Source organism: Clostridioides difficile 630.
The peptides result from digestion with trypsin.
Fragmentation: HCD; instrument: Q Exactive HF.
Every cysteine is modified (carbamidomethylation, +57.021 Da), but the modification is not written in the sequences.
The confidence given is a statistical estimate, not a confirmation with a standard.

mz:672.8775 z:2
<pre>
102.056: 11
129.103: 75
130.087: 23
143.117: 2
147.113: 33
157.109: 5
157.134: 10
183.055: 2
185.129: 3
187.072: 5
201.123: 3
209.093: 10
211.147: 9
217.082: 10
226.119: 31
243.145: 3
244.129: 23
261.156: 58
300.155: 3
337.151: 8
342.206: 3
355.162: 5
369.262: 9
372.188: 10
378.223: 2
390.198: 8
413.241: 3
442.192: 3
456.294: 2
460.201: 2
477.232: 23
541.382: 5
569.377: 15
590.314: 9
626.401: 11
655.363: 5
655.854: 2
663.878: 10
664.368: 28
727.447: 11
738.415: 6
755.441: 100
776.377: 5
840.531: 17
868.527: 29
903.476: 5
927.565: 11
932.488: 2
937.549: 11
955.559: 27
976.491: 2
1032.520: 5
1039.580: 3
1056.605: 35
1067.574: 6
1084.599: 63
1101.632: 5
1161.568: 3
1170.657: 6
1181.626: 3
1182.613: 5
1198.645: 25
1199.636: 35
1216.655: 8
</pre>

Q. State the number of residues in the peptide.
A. It contains 12 residues.

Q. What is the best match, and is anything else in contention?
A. RLVSLGEISENK, 99%

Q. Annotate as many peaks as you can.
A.
E immonium: 102.056
y1-18: 129.103
y1-17: 130.087
y1: 147.113
int(GE): 187.072
int(SL): 201.123
int(SE): 217.082
y2-18: 243.145
y2-17: 244.129
y2: 261.156
int(LGE): 300.155
b3: 369.262
y3-18: 372.188
b7^2+: 378.223
y3: 390.198
int(LGEI): 413.241
b4: 456.294
y4-17: 460.201
y4: 477.232
a5: 541.382
b5: 569.377
y5: 590.314
b6: 626.401
precursor-18^2+: 663.878
precursor-17^2+: 664.368
a7: 727.447
b7-17: 738.415
b7: 755.441
y7: 776.377
a8: 840.531
b8: 868.527
a9: 927.565
b9-18: 937.549
b9: 955.559
y9: 976.491
a10: 1056.605
b10-17: 1067.574
b10: 1084.599
b11-17: 1181.626
b11: 1198.645

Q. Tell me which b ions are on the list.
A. b3, b4, b5, b6, b7, b8, b9, b10 and b11.

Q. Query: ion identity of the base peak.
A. The signal at m/z 755.441 corresponds to b7, namely the first 7 residues (RLVSLGE), charge 1+.

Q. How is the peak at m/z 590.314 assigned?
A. m/z 590.314 is due to y5, that is, the last 5 residues (ISENK), charge 1+.